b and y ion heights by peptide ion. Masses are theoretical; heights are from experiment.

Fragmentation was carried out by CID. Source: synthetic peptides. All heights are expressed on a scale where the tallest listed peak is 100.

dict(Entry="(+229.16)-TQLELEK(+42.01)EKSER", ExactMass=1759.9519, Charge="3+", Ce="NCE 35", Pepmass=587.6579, mz_array=[175.119, 260.148, 304.162, 331.218, 391.194, 409.722, 459.276, 474.243, 519.289, 530.785, 557.321, 572.361, 595.307, 621.843, 648.331, 651.849, 685.890, 701.403, 715.878, 729.406, 793.927, 814.487, 818.437, 943.530, 947.479, 1060.563, 1113.635, 1189.606, 1242.678], intensity_array=[9, 3, 9, 9, 33, 43, 45, 33, 33, 44, 49, 100, 7, 1, 46, 27, 9, 79, 10, 12, 39, 27, 34, 25, 21, 11, 6, 2, 8], label=["y(1)", "y(4) 2+", "y(2)", "b(1)", "y(3)", "y(6) 2+", "b(2)", "y(7) 2+", "y(4)", "y(8) 2+", "b(7) 2+", "b(3)", "y(9) 2+", "b(8) 2+", "y(5)", "y(10) 2+", "b(9) 2+", "b(4)", "y(11) 2+", "b(10) 2+", "b(11) 2+", "b(5)", "y(6)", "b(6)", "y(7)", "y(8)", "b(7)", "y(9)", "b(8)"])

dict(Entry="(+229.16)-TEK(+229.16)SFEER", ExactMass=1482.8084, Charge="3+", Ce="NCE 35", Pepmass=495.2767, mz_array=[175.119, 304.162, 409.263, 452.779, 460.260, 512.785, 526.313, 577.306, 590.834, 655.356, 667.305], intensity_array=[8, 36, 2, 5, 5, 5, 12, 16, 100, 26, 1], label=["y(1)", "y(2)", "b(3) 2+", "b(4) 2+", "b(2)", "y(6) 2+", "b(5) 2+", "y(7) 2+", "b(6) 2+", "b(7) 2+", "y(5)"])

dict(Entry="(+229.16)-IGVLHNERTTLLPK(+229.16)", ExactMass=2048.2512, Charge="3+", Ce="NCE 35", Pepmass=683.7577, mz_array=[343.254, 375.247, 376.276, 400.276, 400.776, 432.269, 451.300, 473.328, 496.790, 499.344, 529.350, 574.841, 586.413, 593.871, 612.428, 625.364, 650.893, 699.497, 719.422, 732.430, 749.487, 775.964, 788.972, 800.544, 825.499, 837.499, 854.009, 863.530, 901.592, 992.573, 1057.693, 1186.736, 1463.853, 1550.922, 1576.937], intensity_array=[14, 3, 34, 7, 2, 6, 3, 100, 6, 18, 34, 17, 22, 15, 22, 10, 18, 8, 26, 25, 8, 15, 63, 8, 14, 5, 92, 9, 22, 17, 2, 1, 1, 2, 7], label=["b(1)", "b(5) 2+", "y(1)", "b(2)", "y(5) 2+", "b(6) 2+", "y(6) 2+", "y(2)", "b(7) 2+", "b(3)", "y(7) 2+", "b(8) 2+", "y(3)", "y(8) 2+", "b(4)", "b(9) 2+", "y(9) 2+", "y(4)", "y(10) 2+", "b(11) 2+", "b(5)", "y(11) 2+", "b(12) 2+", "y(5)", "y(12) 2+", "b(13) 2+", "y(13) 2+", "b(6)", "y(6)", "b(7)", "y(7)", "y(8)", "b(11)", "y(11)", "b(12)"])

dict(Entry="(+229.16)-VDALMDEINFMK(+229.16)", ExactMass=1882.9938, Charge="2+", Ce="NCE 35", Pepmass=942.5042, mz_array=[329.239, 376.276, 444.266, 505.781, 507.316, 515.303, 628.387, 654.385, 685.357, 720.875, 759.427, 768.428, 778.389, 874.454, 881.512, 1003.497, 1010.554, 1116.581, 1125.581, 1230.624, 1256.622, 1369.706, 1377.692, 1440.743, 1508.733, 1555.770], intensity_array=[15, 80, 75, 1, 18, 28, 41, 30, 2, 3, 23, 45, 2, 100, 30, 33, 81, 26, 37, 18, 41, 21, 19, 59, 47, 26], label=["b(1)", "y(1)", "b(2)", "y(6) 2+", "y(2)", "b(3)", "b(4)", "y(3)", "y(9) 2+", "y(10) 2+", "b(5)", "y(4)", "y(11) 2+", "b(6)", "y(5)", "b(7)", "y(6)", "b(8)", "y(7)", "b(9)", "y(8)", "y(9)", "b(10)", "y(10)", "b(11)", "y(11)"])

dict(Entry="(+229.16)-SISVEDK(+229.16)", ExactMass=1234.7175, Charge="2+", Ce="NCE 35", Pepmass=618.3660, mz_array=[317.202, 376.276, 403.727, 430.286, 460.269, 491.303, 517.318, 719.414, 745.429, 806.446, 860.456, 919.530], intensity_array=[21, 100, 3, 17, 2, 21, 24, 15, 19, 40, 89, 15], label=["b(1)", "y(1)", "y(5) 2+", "b(2)", "y(6) 2+", "y(2)", "b(3)", "y(4)", "b(5)", "y(5)", "b(6)", "y(6)"])

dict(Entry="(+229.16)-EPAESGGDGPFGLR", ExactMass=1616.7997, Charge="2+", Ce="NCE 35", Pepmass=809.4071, mz_array=[345.224, 359.213, 456.266, 527.303, 589.346, 630.304, 646.367, 656.345, 743.377, 761.394, 800.399, 818.416, 857.420, 875.437, 962.469, 972.447, 1029.469, 1091.512, 1126.521, 1162.549, 1259.601, 1273.590, 1330.611, 1443.695], intensity_array=[1, 22, 3, 4, 2, 4, 100, 11, 6, 3, 14, 1, 3, 5, 10, 71, 4, 2, 2, 2, 39, 2, 1, 3], label=["y(3)", "b(1)", "b(2)", "b(3)", "y(5)", "y(13) 2+", "y(6)", "b(4)", "b(5)", "y(7)", "b(6)", "y(8)", "b(7)", "y(9)", "y(10)", "b(8)", "b(9)", "y(11)", "b(10)", "y(12)", "y(13)", "b(11)", "b(12)", "b(13)"])